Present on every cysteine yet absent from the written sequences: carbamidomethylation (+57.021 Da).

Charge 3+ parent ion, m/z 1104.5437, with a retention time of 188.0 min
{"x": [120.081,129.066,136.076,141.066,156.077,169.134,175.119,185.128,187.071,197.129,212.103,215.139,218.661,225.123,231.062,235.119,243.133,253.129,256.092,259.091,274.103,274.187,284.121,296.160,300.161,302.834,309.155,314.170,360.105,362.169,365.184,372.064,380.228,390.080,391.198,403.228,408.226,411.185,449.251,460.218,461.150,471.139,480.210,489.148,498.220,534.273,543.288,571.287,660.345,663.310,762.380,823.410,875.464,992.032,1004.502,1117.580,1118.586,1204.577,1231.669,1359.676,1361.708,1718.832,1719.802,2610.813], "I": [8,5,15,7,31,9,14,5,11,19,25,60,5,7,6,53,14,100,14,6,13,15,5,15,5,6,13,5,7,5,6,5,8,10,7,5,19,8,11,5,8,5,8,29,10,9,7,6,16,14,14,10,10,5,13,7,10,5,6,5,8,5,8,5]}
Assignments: {"imm(F)": 120.081, "imm(Y)": 136.076, "y1": 175.119, "y2": 274.187, "y3": 403.228, "y4": 534.273, "y5": 663.310, "y6": 762.380, "y7": 875.464, "y8": 1004.502, "y9": 1117.580, "b10-NH3": 1231.669, "y14": 1718.832}
Ranking:
#1 PYIIVFLNKCDMVDDEELLELVEMEVR	probable
Mods: only the fixed ones
Molecular formula: C147H235N33O47S3
Calculated monoisotopic mass: 3310.6175 Da
Bond coverage: 10 of 26
Taxon: Proteus mirabilis
Peptide ends: one end was not made by the enzyme
Residues whose order the peaks leave open: P1-V13, D14-L18

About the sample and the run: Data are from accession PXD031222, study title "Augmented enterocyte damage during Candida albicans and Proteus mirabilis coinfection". Species listed for the study: Candida albicans and Proteus mirabilis HI4320. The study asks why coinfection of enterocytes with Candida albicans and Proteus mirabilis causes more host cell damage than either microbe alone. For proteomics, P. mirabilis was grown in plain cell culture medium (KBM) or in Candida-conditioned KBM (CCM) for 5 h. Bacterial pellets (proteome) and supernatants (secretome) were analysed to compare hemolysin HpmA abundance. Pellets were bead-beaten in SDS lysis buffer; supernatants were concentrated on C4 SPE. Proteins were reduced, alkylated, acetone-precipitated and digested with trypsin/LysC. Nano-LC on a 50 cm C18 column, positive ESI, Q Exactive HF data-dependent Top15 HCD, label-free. Recorded for this sample: strain: HI4320; medium: KBM cell culture medium; treatment: none (unconditioned medium); time: 5 h. Digest: trypsin. The mass spectrometer was Q Exactive HF.